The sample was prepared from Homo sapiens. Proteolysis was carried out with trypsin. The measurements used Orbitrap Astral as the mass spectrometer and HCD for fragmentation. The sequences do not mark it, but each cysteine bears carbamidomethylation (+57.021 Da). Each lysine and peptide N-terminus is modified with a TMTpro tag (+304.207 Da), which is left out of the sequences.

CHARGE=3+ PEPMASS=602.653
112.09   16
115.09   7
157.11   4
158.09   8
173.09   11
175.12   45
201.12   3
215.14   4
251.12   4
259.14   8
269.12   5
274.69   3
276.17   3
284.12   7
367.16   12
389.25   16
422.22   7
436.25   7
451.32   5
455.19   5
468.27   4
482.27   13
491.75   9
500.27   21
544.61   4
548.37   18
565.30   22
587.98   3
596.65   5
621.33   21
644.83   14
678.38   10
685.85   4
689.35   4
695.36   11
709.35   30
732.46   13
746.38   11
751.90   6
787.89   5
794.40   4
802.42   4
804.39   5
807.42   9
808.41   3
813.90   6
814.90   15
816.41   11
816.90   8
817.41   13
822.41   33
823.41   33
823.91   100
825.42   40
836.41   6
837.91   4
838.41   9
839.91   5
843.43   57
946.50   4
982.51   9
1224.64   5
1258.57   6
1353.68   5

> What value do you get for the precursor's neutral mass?
The neutral mass is 1804.937 Da, from (m/z − 1.00728) × 3.

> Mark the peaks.
112.09 → R-NH3 immonium
157.11 → y1-H2O+
158.09 → y1-NH3+
175.12 → y1+
215.14 → int IT
259.14 → y2-NH3+
276.17 → y2+
389.25 → y3+
422.22 → y8++
436.25 → b1+
455.19 → int PGGNE
482.27 → b5++
491.75 → y9-NH3++
500.27 → y9++
565.30 → b2+
596.65 → p-H2O+++
621.33 → y11++
644.83 → b9++
678.38 → b3+
685.85 → y12++
689.35 → y6+
709.35 → b10++
746.38 → y7+
807.42 → b4+
816.41 → b12++
825.42 → y8-H2O+
843.43 → y8+
946.50 → b5-NH3+
982.51 → y9-NH3+
1224.64 → y11-NH3+
1353.68 → y12-NH3+

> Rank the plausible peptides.
* MELERPGGNEITR (confidence 99%)

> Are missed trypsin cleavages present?
There are none.